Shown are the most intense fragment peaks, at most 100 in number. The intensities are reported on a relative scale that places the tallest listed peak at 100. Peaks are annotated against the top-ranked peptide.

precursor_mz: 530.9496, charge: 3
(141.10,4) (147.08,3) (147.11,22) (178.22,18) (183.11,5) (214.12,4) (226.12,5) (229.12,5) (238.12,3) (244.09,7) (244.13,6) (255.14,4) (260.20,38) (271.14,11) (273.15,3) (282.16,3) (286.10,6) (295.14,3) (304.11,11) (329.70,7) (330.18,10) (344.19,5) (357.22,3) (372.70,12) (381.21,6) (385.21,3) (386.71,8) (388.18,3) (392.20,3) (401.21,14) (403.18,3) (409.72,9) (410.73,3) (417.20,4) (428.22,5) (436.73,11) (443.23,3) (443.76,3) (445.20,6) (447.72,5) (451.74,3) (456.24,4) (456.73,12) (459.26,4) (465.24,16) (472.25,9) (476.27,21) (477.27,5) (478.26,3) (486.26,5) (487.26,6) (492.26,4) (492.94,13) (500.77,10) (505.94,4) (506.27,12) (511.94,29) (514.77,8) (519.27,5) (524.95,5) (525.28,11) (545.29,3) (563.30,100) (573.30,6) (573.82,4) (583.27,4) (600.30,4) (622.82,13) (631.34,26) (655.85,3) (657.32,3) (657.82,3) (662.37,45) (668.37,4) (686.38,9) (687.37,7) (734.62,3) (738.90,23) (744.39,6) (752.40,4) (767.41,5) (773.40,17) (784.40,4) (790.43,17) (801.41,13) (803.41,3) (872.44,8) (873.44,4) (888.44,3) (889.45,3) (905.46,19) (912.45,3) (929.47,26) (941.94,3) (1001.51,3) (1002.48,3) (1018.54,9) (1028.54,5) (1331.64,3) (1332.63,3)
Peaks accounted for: 563.30 y5; 662.37 y6; 260.20 y2; 631.34 y11^2+; 929.47 b7; 147.11 y1; 476.27 y4; 905.46 y8; 790.43 y7; 773.40 y7-NH3; 465.24 b7^2+; 401.21 b6^2+; 801.41 b6; 622.82 y11-NH3^2+; 456.73 b7-NH3^2+; 525.28 prec-NH3^3+; 304.11 int(SSE); 330.18 b2; 686.38 b5; 1018.54 y9; 514.77 b8^2+; 386.71 y7-H2O^2+; 244.09 int(DQ); 286.10 int(SSE-H2O); 244.13 int(DK); 573.30 b4; 445.20 b3; 1028.54 b8; 524.95 prec-H2O^3+; 229.12 int(LD); 668.37 b5-H2O; 417.20 int(SSEI); 573.82 y10^2+; 456.24 b7-H2O^2+; 752.40 y12^2+; 912.45 b7-NH3; 357.22 int(DKL); 657.32 b11-H2O^2+; 392.20 b6-H2O^2+; 282.16 y5^2+; 657.82 b11-NH3^2+; 888.44 y8-NH3; 403.18 int(VSSE); 1001.51 y9-NH3; 1331.64 b11; 545.29 y5-H2O
Interpretation: SK[+114.0429]DKLDQVSSEIK
Probability correct: 0.99
Formula: C66H115N19O26
Theoretical neutral mass: 1589.8261 Da
Intensity explained: 63%
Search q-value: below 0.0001
Species: Homo sapiens
Measured neutral mass: 1589.827 Da
Order not fixed by the main ion series: S10-E11

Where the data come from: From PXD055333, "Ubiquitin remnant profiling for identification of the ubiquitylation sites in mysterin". The analysed material came from Homo sapiens. Sample details: strain: HEK293T; material: cells; extract: K-ε-GG ubiquitin remnant peptide enrichment. Peptides were generated by digestion with trypsin. MS2 spectra: HCD, acquired on Orbitrap Fusion Lumos.